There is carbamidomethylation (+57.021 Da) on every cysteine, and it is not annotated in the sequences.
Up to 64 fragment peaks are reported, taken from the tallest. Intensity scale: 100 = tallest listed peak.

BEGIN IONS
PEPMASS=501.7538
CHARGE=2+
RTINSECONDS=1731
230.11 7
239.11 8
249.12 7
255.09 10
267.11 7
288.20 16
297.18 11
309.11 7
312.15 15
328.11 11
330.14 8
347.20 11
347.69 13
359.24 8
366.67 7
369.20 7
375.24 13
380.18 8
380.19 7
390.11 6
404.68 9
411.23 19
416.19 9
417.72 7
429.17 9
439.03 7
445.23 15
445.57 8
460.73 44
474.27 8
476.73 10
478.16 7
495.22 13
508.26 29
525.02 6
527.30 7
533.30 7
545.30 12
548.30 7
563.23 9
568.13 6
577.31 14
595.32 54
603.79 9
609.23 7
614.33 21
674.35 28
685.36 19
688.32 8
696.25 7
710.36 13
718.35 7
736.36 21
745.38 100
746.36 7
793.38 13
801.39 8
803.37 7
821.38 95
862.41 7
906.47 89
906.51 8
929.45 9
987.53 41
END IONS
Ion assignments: 288.20 y2, 474.27 y4, 527.30 y5-H2O, 545.30 y5, 674.35 y6, 745.38 y7
Interpretation: AWAEAADLR [high, 99%]
Elemental formula: C44H67N13O14
Monoisotopic mass: 1001.4930 Da
Mass error: +0.0 ppm
Intensity explained: 17%
Bonds covered: 5 of 8
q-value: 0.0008
Protein: tRNA modification GTPase MnmE (mnmE, B8GW34)
Location: 287-295
Protein's organism: Caulobacter vibrioides
Residues whose order the peaks leave open: A1-W2, A6-D7, L8-R9

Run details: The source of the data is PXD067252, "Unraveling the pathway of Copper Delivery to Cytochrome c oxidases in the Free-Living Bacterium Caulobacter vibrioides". The sample analysed here came from Caulobacter vibrioides NA1000. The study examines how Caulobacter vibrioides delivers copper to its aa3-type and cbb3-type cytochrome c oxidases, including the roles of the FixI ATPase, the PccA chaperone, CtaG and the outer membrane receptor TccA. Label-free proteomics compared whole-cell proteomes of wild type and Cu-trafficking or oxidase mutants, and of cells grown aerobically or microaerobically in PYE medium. Sample conditions: strain: NA1000; material: whole cells. Digest: trypsin. Mass spectrometer: timsTOF Pro.